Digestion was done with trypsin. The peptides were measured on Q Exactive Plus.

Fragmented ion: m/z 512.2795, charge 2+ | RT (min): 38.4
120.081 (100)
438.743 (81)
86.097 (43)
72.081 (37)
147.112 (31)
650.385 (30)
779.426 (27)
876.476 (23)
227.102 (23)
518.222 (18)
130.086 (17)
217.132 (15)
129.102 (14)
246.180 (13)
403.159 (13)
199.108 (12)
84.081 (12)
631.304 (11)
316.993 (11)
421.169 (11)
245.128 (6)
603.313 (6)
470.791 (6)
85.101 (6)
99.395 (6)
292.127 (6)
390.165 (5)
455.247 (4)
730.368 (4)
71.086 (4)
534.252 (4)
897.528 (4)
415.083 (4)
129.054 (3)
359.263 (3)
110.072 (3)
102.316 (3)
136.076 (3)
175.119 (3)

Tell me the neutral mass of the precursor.
It comes to 1022.544 Da, via (m/z − 1.00728) × 2.

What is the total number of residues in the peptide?
8 residues.

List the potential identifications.
FPEYQLVK
ID confidence: confident, 99%

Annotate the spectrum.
{"147.112": "y1", "246.180": "y2", "359.263": "y3", "650.385": "y5", "779.426": "y6", "876.476": "y7", "438.743": "y7 2+", "245.128": "b2", "129.102": "y1-H2O", "130.086": "y1-NH3", "217.132": "a2", "199.108": "int. PE-CO", "227.102": "int. PE", "292.127": "int. YQ", "390.165": "int. PEY", "403.159": "int. EYQ-H2O", "421.169": "int. EYQ", "518.222": "int. PEYQ", "534.252": "int. EYQL", "631.304": "int. PEYQL", "72.081": "Imm-V", "84.081": "Imm-K-NH3", "86.097": "Imm-L/I", "120.081": "Imm-F", "136.076": "Imm-Y"}